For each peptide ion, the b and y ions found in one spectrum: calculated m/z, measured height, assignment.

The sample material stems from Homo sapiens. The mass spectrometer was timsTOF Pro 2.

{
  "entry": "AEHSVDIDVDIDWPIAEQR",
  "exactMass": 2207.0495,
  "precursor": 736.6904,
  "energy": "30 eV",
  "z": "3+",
  "MZ": [303.178, 338.146, 357.201, 425.178, 432.220, 434.196, 450.240, 483.730, 503.257, 507.754, 524.246, 541.243, 564.296, 597.786, 616.341, 621.809, 639.273, 655.299, 713.394, 748.339, 752.357, 796.865, 853.407, 867.384, 899.473, 966.453, 1014.500, 1017.476, 1081.480, 1127.584, 1194.564, 1309.591, 1495.670],
  "rel": [220, 176, 224, 131, 112, 204, 271, 208, 307, 144, 141, 227, 80, 163, 246, 182, 182, 141, 1000, 35, 227, 137, 144, 150, 35, 121, 118, 77, 45, 86, 32, 77, 67],
  "label": ["y2", "b3", "y6^2", "b4", "y3", "b8^2", "y7^2", "b9^2", "y4", "y8^2", "b5", "b10^2", "y9^2", "b11^2", "y5", "y10^2", "b6", "b12^2", "y6", "b13^2", "b7", "b14^2", "b15^2", "b8", "y7", "b9", "y8", "b18^2", "b10", "y9", "b11", "b12", "b13"]
}

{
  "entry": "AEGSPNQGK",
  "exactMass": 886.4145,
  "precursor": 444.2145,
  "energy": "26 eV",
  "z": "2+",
  "MZ": [345.140, 446.236, 543.289, 630.321, 687.342],
  "rel": [606, 924, 1000, 955, 364],
  "label": ["b4", "y4", "y5", "y6", "y7"]
}

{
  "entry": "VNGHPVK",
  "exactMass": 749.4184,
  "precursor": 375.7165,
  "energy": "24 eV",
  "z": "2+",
  "MZ": [343.234, 408.199, 480.293, 505.252, 537.314, 651.357],
  "rel": [421, 908, 145, 1000, 908, 881],
  "label": ["y3", "b4", "y4", "b5", "y5", "y6"]
}

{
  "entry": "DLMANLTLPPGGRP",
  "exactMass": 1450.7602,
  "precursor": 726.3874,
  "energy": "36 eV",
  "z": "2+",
  "MZ": [229.118, 272.172, 329.193, 360.159, 386.215, 431.196, 483.267, 545.239, 580.320, 658.323, 693.404, 759.371, 794.452, 872.455, 907.536, 1021.579, 1092.616],
  "rel": [114, 92, 24, 122, 28, 68, 122, 140, 1000, 103, 194, 96, 319, 48, 24, 59, 57],
  "label": ["b2", "y2", "y3", "b3", "y4", "b4", "y5", "b5", "y6", "b6", "y7", "b7", "y8", "b8", "y9", "y10", "y11"]
}

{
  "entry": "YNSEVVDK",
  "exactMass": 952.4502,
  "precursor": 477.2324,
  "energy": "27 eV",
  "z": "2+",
  "MZ": [262.140, 278.114, 361.208, 365.146, 460.277, 494.188, 589.319, 593.257, 676.351, 790.394],
  "rel": [245, 354, 528, 118, 358, 146, 137, 189, 1000, 896],
  "label": ["y2", "b2", "y3", "b3", "y4", "b4", "y5", "b5", "y6", "y7"]
}

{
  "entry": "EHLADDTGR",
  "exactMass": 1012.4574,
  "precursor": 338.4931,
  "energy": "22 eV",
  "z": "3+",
  "MZ": [267.109, 282.125, 341.146, 374.185, 391.669, 448.215, 634.279, 747.363],
  "rel": [697, 619, 1000, 553, 605, 605, 316, 513],
  "label": ["b2", "y5^2", "b6^2", "y7^2", "b7^2", "y4", "y6", "y7"]
}

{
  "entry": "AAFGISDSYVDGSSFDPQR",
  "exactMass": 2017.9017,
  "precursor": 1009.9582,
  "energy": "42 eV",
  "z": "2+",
  "MZ": [303.178, 347.171, 400.230, 460.255, 547.287, 662.314, 662.326, 749.346, 749.358, 893.411, 912.410, 1008.438, 1011.478, 1107.506, 1126.505],
  "rel": [192, 865, 750, 750, 981, 500, 192, 750, 500, 711, 558, 1000, 808, 423, 212],
  "label": ["y2", "b4", "y3", "b5", "b6", "b7", "y5", "b8", "y6", "y8", "b9", "y9", "b10", "y10", "b11"]
}

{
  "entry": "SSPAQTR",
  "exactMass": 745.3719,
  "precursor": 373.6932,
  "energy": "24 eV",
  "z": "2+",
  "MZ": [276.167, 404.225, 475.262, 572.267, 572.315],
  "rel": [290, 469, 827, 247, 1000],
  "label": ["y2", "y3", "y4", "b6", "y5"]
}